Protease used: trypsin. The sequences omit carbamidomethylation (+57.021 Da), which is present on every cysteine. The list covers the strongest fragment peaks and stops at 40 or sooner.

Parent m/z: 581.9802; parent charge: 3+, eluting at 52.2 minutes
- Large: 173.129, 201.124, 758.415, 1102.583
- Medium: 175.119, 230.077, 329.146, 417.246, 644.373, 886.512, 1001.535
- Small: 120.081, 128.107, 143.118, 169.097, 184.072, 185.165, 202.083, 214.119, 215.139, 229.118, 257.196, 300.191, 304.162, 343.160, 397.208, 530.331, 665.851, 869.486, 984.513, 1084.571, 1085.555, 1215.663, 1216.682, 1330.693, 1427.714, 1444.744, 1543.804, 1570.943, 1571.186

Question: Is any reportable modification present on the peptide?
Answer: No, none to report.

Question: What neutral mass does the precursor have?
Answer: It is 1742.919 Da, since (m/z − 1.00728) × 3 gives that value.

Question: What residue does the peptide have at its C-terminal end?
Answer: Arginine, i.e. R.

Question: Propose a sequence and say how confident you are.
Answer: SLVNDLTDKNNLLER (prob. 0.99)

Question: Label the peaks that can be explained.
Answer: a_2 (173.129) | y_1 (175.119) | b_2 (201.124) | internal ND-28 (202.083) | internal VN (214.119) | internal LT (215.139) | internal DL (229.118) | internal ND (230.077) | b_3 (300.191) | y_2 (304.162) | internal VND (329.146) | internal NDL (343.160) | b_4-17 (397.208) | y_3 (417.246) | y_4 (530.331) | y_5 (644.373) | y_11(2+) (665.851) | y_6 (758.415) | y_7-17 (869.486) | y_7 (886.512) | y_8-17 (984.513) | y_8 (1001.535) | y_9-18 (1084.571) | y_9-17 (1085.555) | y_9 (1102.583) | y_10 (1215.663) | y_11 (1330.693) | y_12-17 (1427.714) | y_12 (1444.744) | y_13 (1543.804)

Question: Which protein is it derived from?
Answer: Paramyosin (P06198), residues 402 to 416 (shared; other genes: 1).

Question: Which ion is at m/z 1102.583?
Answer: m/z 1102.583, ion y_9, the last 9 residues (TDKNNLLER), charge 1+.